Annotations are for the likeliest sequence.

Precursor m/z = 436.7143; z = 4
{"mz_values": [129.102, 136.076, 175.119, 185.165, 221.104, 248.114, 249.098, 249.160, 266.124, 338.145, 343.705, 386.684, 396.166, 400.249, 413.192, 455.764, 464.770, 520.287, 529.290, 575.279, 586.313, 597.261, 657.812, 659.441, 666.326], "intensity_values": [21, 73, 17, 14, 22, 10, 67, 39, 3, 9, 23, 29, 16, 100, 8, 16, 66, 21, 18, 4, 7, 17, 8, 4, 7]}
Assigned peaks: y1 = 175.119 | y5^2+ = 343.705 | y6^2+ = 400.249 | y7^2+ = 464.770 | y8^2+ = 529.290 | y9^2+ = 586.313 | y10^2+ = 666.326 | b2 = 266.124 | b3 = 413.192 | y7-H2O^2+ = 455.764 | y8-H2O^2+ = 520.287 | y10-NH3^2+ = 657.812 | b2-H2O = 248.114 | b2-NH3 = 249.098 | b3-NH3 = 396.166
Likeliest peptide: QHFC(+57.02)NEELRLNQR 99%
PTMs: carbamidomethylation on C4 | Molecular formula: C72H114N26O23S | Monoisotopic mass: 1742.8271 Da | Share of listed intensity explained: 62% | Cleavages seen: 8 of 12 | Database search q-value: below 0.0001 | Protein match: Aminoglycoside phosphotransferase domain-containing protein (PP_4684, Q88DY4) | Residues the ladder does not order: Q1-H2, R9-Q12

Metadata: In terms of species, the sample is from Pseudomonas putida KT2440. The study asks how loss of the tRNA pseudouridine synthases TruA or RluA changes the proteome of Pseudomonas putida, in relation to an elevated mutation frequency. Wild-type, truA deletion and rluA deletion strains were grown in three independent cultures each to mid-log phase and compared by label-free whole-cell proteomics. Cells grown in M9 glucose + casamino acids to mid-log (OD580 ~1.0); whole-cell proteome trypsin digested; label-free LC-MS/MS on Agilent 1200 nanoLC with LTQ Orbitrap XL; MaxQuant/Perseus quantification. Proteolytic enzyme: trypsin. Source instrument: LTQ Orbitrap XL.